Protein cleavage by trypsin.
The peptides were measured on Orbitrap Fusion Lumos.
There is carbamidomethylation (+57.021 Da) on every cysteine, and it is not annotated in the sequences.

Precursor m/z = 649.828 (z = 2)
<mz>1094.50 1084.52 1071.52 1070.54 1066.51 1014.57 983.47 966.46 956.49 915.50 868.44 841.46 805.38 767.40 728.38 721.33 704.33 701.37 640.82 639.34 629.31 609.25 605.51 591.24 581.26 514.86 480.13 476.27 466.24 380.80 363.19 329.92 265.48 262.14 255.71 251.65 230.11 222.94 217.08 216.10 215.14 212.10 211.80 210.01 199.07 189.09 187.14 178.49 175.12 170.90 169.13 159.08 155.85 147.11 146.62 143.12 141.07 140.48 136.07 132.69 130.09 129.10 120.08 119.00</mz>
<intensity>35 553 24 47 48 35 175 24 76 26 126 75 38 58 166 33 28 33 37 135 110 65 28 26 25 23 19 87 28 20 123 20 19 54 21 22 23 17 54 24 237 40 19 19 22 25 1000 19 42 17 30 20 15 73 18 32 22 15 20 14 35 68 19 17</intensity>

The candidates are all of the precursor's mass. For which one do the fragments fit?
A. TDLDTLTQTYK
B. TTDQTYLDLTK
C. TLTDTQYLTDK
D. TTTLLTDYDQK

C, which is TLTDTQYLTDK.

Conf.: 99%
Identified fragments:
129.10  y1-H2O+
130.09  y1-NH3+
136.07  imm. Y
147.11  y1+
187.14  a2+
189.09  int(TD-CO)
199.07  int(TD-H2O)
212.10  int(TQ-H2O)
215.14  b2+
217.08  int(TD)
230.11  int(TQ)
262.14  y2+
363.19  y3+
476.27  y4+
639.34  y5+
640.82  parent-H2O++
767.40  y6+
805.38  b7-H2O+
868.44  y7+
983.47  y8+
1066.51  y9-H2O+
1084.52  y9+